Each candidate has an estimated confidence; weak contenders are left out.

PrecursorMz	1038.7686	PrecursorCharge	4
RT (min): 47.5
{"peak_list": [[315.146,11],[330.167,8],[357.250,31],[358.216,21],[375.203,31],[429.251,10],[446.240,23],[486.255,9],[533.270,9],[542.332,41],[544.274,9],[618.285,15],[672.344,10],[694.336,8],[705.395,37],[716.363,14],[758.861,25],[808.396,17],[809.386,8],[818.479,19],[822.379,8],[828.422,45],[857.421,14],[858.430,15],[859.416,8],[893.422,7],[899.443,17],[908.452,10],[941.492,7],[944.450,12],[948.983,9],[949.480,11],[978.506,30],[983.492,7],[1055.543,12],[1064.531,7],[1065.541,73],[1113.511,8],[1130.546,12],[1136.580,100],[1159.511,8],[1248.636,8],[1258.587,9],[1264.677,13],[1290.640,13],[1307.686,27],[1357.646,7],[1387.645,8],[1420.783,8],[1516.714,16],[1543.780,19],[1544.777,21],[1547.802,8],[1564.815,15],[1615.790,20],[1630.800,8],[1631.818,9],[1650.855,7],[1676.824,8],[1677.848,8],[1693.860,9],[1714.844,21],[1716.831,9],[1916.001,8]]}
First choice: MLLADQGQSWKEEVVTVETWQEGSLK(+43.01)ASC(+57.02)LYGQLPK 0.90
Modified residues: carbamylation on K26 and carbamidomethylation on C29
Molecular formula: C183H287N47O59S2
Share of listed intensity explained: 70%
Bond coverage: 23 of 35
From protein: Glutathione S-transferase P (GSTP1, P09211)
Location: 20-55
Species: Homo sapiens
Residues whose order the peaks leave open: M1-L3, G7-Q8, K11-E12, V17-Q21, G23-S24, G32-Q33, L34-K36
Matched peaks: 315.146 is internal WQ | 330.167 is internal TVE | 357.250 is y3 | 358.216 is b3 | 429.251 is b4 | 486.255 is internal KEEV | 533.270 is y9^2+ | 542.332 is y5 | 544.274 is b5 | 672.344 is b6 | 694.336 is b12^2+ | 705.395 is y6 | 758.861 is b13^2+ | 808.396 is b14^2+ | 818.479 is y7 | 857.421 is b8 | 858.430 is b8 isotope | 899.443 is b16-H2O^2+ | 908.452 is b16^2+ | 944.450 is b9 | 948.983 is b17-H2O^2+ | 949.480 is b17-NH3^2+ | 978.506 is y8 | 1064.531 is b19-NH3^2+ | 1065.541 is y9 | 1113.511 is b10-NH3 | 1130.546 is b10 | 1136.580 is y10 | 1290.640 is y11-NH3 | 1307.686 is y11 | 1357.646 is b24-H2O^2+ | 1420.783 is y12 | 1516.714 is b13 | 1547.802 is y14-NH3 | 1564.815 is y14 | 1615.790 is b14 | 1676.824 is y15-NH3 | 1693.860 is y15 | 1714.844 is b15

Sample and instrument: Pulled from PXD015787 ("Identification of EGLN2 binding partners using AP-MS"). organism=Homo sapiens. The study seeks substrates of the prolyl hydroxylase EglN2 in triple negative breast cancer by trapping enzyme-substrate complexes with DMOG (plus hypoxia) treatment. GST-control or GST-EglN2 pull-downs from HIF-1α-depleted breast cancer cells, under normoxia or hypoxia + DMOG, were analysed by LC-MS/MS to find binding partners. Sample details: material: cell lysate GST pull-down; extract: GST affinity purification, tryptic peptides. Enzyme: trypsin. The instrument was Q Exactive, and the fragmentation method was HCD.